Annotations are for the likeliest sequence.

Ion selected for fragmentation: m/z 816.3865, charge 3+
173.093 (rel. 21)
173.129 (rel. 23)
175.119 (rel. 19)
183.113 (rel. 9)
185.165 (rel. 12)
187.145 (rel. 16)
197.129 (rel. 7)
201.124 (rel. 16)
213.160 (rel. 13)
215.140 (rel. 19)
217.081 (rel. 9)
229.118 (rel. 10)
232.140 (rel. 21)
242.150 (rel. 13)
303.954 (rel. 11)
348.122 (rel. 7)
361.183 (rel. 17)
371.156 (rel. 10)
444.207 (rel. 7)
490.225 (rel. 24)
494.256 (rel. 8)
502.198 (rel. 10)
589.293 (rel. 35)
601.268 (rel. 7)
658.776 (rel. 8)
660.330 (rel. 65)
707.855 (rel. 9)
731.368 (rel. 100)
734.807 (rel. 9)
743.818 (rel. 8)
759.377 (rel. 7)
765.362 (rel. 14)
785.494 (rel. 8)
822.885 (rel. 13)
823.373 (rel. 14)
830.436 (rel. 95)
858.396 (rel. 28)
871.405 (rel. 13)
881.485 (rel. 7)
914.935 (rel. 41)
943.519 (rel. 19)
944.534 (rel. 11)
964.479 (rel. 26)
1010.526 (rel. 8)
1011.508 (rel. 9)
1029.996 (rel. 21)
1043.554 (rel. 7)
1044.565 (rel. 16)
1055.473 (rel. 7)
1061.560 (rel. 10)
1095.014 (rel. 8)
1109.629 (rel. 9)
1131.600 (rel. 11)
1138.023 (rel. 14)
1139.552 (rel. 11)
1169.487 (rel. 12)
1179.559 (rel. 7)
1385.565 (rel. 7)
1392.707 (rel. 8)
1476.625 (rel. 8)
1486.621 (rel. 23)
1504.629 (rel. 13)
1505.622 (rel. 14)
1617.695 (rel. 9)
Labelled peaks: 175.119 (y1 +R), 232.140 (y2 +G), 361.183 (y3 +E), 490.225 (y4 +E), 589.293 (y5 +V), 660.330 (y6 +A), 731.368 (y7 +A), 830.436 (y8 +V), 943.519 (y9 +I), 1044.565 (y10 +T), 1131.600 (y11 +S), 1392.707 (y13 +NF), 765.362 (y14 2+ +D(na)), 822.885 (y15 2+ +D), 858.396 (y16 2+ +A), 914.935 (y17 2+ +L), 964.479 (y18 2+ +V), 1029.996 (y19 2+ +M), 1138.023 (y21 2+ +SE), 173.093 (b2 +TA), 1169.487 (b11), 1504.629 (b14 +FST), 1617.695 (b15 +I), 371.156 (b4-H2O), 502.198 (b5-H2O), 601.268 (b6-H2O), 1385.565 (b13-H2O), 1486.621 (b14-H2O), 1476.625 (a14), 185.165 (internal VL-CO), 187.145 (internal TI-CO), 197.129 (internal TI-H2O), 201.124 (internal VE-CO), 213.160 (internal VL), 215.140 (internal TI), 217.081 (internal SE), 229.118 (internal VE), 242.150 (internal VAA), 348.122 (internal SEM), 1505.622 (b14 13C)
Best match: TASEMVLADDNFSTIVAAVEEGR with a sodium ion in place of a proton (+21.982 Da) (unlocalised)
Confidence: 90%
Measured neutral mass: 2446.138 Da

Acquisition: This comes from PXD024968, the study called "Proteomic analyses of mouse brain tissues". The sample originates from Mus musculus. The study examines brain proteome changes in a creatine transporter (Slc6a8) knockout mouse model of creatine transporter deficiency and the effect of intranasal dodecyl creatine ester treatment. Label-free proteomics was done on cortex, hippocampus, cerebellum, brain stem and muscle from wild-type, vehicle-treated knockout and treated knockout mice (8 per group). This run set holds vehicle-treated knockout and wild-type mice. Protease for the digest: trypsin. MS instrument: Q Exactive HF | fragmentation: HCD.